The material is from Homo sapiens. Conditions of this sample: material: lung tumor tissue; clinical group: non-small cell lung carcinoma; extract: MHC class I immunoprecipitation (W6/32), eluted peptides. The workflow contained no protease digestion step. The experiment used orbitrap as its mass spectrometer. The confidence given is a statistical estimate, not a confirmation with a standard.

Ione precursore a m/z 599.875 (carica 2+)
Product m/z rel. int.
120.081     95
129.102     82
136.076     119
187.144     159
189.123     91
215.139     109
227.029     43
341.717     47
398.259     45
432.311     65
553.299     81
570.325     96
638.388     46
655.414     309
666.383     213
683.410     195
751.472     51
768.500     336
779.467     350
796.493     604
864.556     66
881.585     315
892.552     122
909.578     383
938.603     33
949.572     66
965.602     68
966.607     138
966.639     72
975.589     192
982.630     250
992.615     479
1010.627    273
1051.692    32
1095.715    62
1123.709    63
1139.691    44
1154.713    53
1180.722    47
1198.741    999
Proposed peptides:
1. RRAWILLTLG - 99%
Modifications: none | Elemental formula: C56H95N17O12 | Calculated monoisotopic mass: 1197.7346 Da | Share of listed intensity explained: 80% | Backbone bonds with an ion: 6 of 9 | Protein match: Syndecan-2 (SDC2, P34741) | Protein's organism: Homo sapiens | Precursor neutral mass: 1197.735 Da | Order not fixed by the main ion series: R1-W4
Peak identities: y2 +LG (189.123), b4 (570.325), b5 +I (683.410), b6 +L (796.493), b7 +L (909.578), b8 +T (1010.627), b9 +L (1123.709), b4-NH3 (553.299), b5-NH3 (666.383), b6-NH3 (779.467), b7-NH3 (892.552), b8-H2O (992.615), a5 (655.414), a6 (768.500), a7 (881.585), a8 (982.630), a9 (1095.715), prec (1198.741), LT-CO internal (187.144), LT internal (215.139)